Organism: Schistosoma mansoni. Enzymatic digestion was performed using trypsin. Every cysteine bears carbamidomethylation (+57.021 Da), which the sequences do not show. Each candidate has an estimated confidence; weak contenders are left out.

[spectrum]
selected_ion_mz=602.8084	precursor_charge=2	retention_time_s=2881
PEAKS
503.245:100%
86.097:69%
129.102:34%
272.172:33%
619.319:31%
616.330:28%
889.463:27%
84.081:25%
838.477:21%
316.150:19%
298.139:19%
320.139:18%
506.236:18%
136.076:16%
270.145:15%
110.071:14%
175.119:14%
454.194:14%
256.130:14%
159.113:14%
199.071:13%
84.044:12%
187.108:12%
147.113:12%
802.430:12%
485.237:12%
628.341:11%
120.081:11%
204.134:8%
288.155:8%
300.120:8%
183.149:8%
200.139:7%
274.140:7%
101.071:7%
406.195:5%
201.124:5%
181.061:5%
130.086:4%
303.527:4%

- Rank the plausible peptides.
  {"(ac)-SSVSSVLPSDGK": "99%"}

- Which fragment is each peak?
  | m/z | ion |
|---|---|
| 147.11 | y1 |
| 204.13 | y2 |
| 406.20 | y4 |
| 503.25 | y5 |
| 616.33 | y6 |
| 802.43 | y8 |
| 889.46 | y9 |
| 316.15 | b3 |
| 129.10 | y1-H2O |
| 130.09 | y1-NH3 |
| 187.11 | y2-NH3 |
| 485.24 | y5-H2O |
| 199.07 | b2-H2O |
| 298.14 | b3-H2O |
| 288.16 | a3 |
| 256.13 | internal-SVS-H2O |
| 274.14 | internal-SVS |
| 300.12 | internal-PSD |
| 84.08 | immonium K-NH3 |
| 86.10 | immonium L/I |

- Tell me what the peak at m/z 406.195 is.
  You are looking at y4 at m/z 406.195, which corresponds to the last 4 residues (SDGK), charge 1+.